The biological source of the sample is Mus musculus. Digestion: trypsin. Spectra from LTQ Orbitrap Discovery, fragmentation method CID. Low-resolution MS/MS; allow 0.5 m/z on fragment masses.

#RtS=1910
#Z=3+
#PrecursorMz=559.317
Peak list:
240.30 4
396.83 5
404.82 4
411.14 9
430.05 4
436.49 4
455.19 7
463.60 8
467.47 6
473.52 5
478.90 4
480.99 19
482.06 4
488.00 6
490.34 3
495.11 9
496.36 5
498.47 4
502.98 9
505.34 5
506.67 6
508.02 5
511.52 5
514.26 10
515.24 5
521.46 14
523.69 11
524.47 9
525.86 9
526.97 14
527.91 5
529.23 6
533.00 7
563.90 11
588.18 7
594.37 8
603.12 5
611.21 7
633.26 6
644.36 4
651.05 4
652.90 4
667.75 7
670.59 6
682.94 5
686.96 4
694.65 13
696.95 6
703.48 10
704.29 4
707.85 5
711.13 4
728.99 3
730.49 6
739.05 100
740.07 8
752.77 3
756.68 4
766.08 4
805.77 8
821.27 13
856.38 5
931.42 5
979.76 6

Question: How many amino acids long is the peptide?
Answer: The peptide has 15 residues.

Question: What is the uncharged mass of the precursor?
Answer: Applying (m/z − 1.00728) × 3 yields 1674.929 Da.

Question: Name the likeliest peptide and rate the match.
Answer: AKAANQLASQVQYKR (confidence 99%)

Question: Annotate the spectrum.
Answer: 594.37 -> y(4) | 821.27 -> y(6) | 411.14 -> y(6) 2+ | 490.34 -> y(8) 2+ | 703.48 -> y(12) 2+ | 739.05 -> y(13) 2+ | 694.65 -> y(12)-H2O 2+

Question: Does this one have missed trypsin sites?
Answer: Missed sites: 2, after K2 and K14.

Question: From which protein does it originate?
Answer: Nebulin-related-anchoring protein (Nrap, Q80XB4), residues 179 to 193.

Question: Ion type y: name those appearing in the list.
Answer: y4, y6, y8, y12 and y13.

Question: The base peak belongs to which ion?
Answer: m/z 739.05 represents y(13) 2+, namely the last 13 residues (AANQLASQVQYKR), charge 2+.